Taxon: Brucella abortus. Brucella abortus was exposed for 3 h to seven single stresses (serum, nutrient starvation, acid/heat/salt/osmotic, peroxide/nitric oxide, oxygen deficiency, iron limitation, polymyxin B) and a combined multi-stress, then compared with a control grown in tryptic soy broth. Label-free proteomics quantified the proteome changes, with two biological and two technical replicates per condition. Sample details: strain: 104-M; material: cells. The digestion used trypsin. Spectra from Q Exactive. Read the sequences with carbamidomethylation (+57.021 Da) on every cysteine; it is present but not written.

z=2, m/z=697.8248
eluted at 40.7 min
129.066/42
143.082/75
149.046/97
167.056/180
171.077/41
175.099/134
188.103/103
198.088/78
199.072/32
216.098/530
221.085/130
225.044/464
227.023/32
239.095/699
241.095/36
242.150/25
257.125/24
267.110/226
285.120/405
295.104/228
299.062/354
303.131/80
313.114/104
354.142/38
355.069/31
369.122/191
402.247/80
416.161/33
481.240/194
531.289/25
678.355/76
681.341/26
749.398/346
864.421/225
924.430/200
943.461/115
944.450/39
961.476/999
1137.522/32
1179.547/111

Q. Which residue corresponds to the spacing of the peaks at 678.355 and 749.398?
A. The residue mass of alanine (A) is 71.037, which matches the gap of 71.043.

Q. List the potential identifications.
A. NTSMPN(deam)AFEGAVR
How sure: 0.99

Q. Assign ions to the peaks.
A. y9 (961.476) | b2 (216.098) | b3-H2O (285.120) | y7 (749.398) | y8 (864.421) | y9(2+) (481.240) | y9-H2O (943.461) | y11 (1179.547) | a2 (188.103) | y4 (402.247) | b3 (303.131) | b2-H2O (198.088) | y6 (678.355) | internal GA (129.066) | y9-NH3 (944.450) | b4-H2O (416.161) | b2-NH3 (199.072) | y5 (531.289)